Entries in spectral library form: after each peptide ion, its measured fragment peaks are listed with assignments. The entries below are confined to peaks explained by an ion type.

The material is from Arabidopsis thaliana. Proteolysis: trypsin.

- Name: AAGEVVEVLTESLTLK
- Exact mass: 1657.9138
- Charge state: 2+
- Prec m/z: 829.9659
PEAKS
143.081[7] b2
147.112[2] y1
183.113[1] internal SL-H2O
187.071[16] internal GE
200.102[11] b3
201.124[4] internal SL
229.118[6] internal EV
258.108[13] internal AGE
260.196[4] y2
286.138[21] internal GEV
301.151[10] a4
311.135[7] b4-H2O
329.142[41] b4
357.176[15] internal AGEV
361.243[13] y3
385.209[1] internal GEVV
400.218[17] a5
410.202[7] b5-H2O
428.212[30] b5
474.329[7] y4
499.286[7] a6
527.280[11] b6
561.359[12] y5
638.312[2] b7-H2O
656.323[11] b7
690.398[10] y6
755.392[7] b8
791.449[38] y7
820.950[4] parent-H2O(2+)
904.533[46] y8
1003.601[38] y9
1114.629[7] y10-H2O
1132.642[92] y10
1213.698[5] y11-H2O
1231.712[100] y11
1330.782[40] y12
$$$$
Posterior probability: 99%